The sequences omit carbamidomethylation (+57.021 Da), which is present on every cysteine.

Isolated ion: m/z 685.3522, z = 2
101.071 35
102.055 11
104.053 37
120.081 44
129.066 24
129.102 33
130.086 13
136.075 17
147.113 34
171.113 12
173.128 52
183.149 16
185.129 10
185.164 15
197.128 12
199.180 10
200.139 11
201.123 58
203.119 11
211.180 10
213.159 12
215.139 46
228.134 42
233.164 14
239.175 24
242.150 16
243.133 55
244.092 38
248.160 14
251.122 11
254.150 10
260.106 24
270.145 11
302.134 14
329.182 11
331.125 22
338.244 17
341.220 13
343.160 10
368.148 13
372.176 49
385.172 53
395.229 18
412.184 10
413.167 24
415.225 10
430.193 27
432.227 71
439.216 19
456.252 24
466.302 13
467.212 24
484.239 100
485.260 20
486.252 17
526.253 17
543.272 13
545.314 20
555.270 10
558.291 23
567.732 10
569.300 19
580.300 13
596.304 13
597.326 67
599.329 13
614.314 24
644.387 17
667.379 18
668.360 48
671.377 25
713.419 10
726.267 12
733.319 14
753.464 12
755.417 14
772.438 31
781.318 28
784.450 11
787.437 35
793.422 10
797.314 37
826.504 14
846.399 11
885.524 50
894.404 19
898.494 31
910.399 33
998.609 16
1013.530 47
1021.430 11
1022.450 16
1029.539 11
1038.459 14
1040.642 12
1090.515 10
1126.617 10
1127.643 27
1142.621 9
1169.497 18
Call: GADIDNILYFTK
ID confidence: 99%
Molecular formula: C63H96N14O20
Theoretical neutral mass: 1368.6925 Da
Bond coverage: 9 of 11
Precursor neutral mass: 1368.690 Da
Residues the ladder does not order: G1-A2, N6-I7
Peak identities:
- 101.071: a2
- 120.081: imm(F)
- 129.066: b2
- 129.102: y1-H2O
- 130.086: y1-NH3
- 136.075: imm(Y)
- 147.113: y1
- 244.092: b3
- 248.160: y2
- 395.229: y3
- 558.291: y4
- 671.377: y5
- 898.494: y7
- 1013.530: y8
- 1126.617: y9
Probable second peptide in the scan: LEEIIQVLPGMK [z=2] - b2 243.133, b3 372.176, y4 432.227, b4 485.260, y5 545.314, y7 772.438, y8 885.524, y9 998.609, y10 1127.643

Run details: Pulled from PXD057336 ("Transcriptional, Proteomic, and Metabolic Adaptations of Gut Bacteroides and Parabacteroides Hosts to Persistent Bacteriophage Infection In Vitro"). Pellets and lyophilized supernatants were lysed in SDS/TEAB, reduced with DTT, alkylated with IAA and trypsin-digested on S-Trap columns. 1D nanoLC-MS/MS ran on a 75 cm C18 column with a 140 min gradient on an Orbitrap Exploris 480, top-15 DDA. The protein sample was treated with trypsin for digestion. Instrument: Orbitrap Exploris 480 (fragmentation by HCD).